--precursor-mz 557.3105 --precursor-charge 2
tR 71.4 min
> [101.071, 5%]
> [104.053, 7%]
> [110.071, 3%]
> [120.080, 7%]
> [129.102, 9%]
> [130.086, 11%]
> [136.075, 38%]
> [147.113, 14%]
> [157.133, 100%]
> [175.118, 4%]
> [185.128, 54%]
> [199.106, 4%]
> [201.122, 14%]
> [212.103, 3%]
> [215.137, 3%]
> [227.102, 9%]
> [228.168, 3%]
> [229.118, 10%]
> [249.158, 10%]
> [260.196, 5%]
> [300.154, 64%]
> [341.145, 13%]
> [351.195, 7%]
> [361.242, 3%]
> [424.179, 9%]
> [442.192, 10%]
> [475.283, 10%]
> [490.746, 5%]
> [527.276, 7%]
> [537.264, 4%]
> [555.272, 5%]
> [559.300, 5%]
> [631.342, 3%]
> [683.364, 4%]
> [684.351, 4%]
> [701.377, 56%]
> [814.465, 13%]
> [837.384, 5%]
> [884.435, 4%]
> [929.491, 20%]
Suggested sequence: ALDLPENTLK (prob. 99%)
Mods: none
Precursor error: -1.2 ppm
Share of listed intensity explained: 79%
Backbone bonds with an ion: 7 of 9
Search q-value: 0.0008
Stretches of unproven order: A1-L2, P5-E6
Peak identities:
m/z 157.133: a2
m/z 300.154: b3
m/z 701.377: y6
m/z 185.128: b2
m/z 929.491: y8
m/z 147.113: y1
m/z 201.122: int LD-CO
m/z 814.465: y7
m/z 341.145: int PEN
m/z 130.086: y1-NH3
m/z 442.192: int PENT
m/z 475.283: y4
m/z 229.118: int LD
m/z 227.102: int PE
m/z 129.102: y1-H2O
m/z 351.195: y6(2+)
m/z 260.196: y2
m/z 555.272: int PENTL
m/z 837.384: b8-NH3
m/z 684.351: y6-NH3
m/z 683.364: y6-H2O
m/z 199.106: int PE-CO
m/z 361.242: y3
m/z 215.137: int TL

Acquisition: Cleavage enzyme: trypsin. Instrument and fragmentation method: Q Exactive, HCD.